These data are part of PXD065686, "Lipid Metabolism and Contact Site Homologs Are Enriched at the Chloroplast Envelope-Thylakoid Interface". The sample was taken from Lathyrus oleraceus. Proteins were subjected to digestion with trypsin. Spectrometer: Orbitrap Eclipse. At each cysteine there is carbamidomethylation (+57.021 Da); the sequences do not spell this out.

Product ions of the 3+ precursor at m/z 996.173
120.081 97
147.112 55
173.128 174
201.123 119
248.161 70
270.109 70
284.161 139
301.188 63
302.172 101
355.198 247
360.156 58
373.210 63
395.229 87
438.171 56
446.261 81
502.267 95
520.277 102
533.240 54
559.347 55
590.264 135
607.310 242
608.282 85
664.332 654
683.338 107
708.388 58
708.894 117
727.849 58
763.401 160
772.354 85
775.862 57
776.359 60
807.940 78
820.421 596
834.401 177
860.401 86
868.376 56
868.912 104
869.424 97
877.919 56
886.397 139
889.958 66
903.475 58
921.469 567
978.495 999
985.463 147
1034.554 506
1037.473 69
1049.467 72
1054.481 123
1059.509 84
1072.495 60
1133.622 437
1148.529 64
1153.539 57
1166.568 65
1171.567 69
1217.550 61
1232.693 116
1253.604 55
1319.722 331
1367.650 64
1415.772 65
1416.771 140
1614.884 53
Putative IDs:
#1 SLTAFYPKEESNSNVSVVITGVGPDFTK (99%)
Molecular formula: C134H208N32O45 | Calculated mass: 2985.4971 Da | Bond coverage: 21 of 27 | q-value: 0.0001 | From protein: PsbP domain-containing protein 3 (KIW84_050260, A0A9D4WJ57) | Species: Pisum sativum | Order not shown by the fragments: S1-L2, P7-E10, N14-V15, P24-D25
Fragment matches: {"147.112": "y1", "248.161": "y2", "395.229": "y3", "607.310": "y5", "664.332": "y6", "763.401": "y7", "820.421": "y8", "921.469": "y9", "1034.554": "y10", "1133.622": "y11", "1232.693": "y12", "1319.722": "y13", "201.123": "b2", "302.172": "b3", "373.210": "b4", "520.277": "b5", "683.338": "b6", "1166.568": "b10", "1253.604": "b11", "1367.650": "b12", "727.849": "b13^2", "834.401": "b15^2", "877.919": "b16^2", "284.161": "b3-18", "355.198": "b4-18", "502.267": "b5-18", "775.862": "b14-18^2", "776.359": "b14-17^2", "868.912": "b16-18^2", "173.128": "a2", "270.109": "internal-GPD", "360.156": "internal-PDF", "120.081": "Imm-F"}